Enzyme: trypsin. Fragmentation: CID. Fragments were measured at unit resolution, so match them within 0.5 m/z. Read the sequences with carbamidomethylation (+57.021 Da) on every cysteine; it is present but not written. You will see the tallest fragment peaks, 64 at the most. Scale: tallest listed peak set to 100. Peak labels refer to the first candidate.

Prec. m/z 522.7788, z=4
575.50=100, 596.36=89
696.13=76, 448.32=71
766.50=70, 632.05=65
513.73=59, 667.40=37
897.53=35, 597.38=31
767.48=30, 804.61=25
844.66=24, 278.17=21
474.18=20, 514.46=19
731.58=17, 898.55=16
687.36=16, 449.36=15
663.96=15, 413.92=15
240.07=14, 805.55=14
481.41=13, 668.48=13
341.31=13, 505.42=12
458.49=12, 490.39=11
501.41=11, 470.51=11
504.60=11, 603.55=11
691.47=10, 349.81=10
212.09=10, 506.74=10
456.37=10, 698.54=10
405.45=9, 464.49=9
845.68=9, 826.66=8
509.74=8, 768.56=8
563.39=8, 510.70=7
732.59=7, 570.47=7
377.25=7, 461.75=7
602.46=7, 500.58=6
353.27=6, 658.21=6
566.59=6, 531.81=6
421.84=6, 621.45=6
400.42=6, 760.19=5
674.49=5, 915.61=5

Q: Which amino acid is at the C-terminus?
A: Lysine, K.

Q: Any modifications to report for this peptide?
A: The answer is no.

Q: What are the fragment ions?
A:
349.81	b_6++
413.92	b_7++
421.84	y_11+++
464.49	y_12+++
470.51	b_8++
474.18	y_4-NH3
481.41	y_8++
513.73	b_9++
531.81	y_9++
570.47	b_5
575.50	y_10++
632.05	y_11++
663.96	y_17+++
696.13	y_12++
698.54	b_6
760.19	y_13++

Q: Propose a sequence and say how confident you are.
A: VKDNLQQISTQINDKSEK
How sure: 0.98

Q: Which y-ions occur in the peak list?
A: y8, y9, y10, y11, y12, y13 and y17.

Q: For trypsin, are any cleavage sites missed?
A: 2 left uncut: after K2 and K15.

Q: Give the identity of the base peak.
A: The peak at m/z 575.50 is the ion y_10++, which here means the last 10 residues (STQINDKSEK), charge 2+.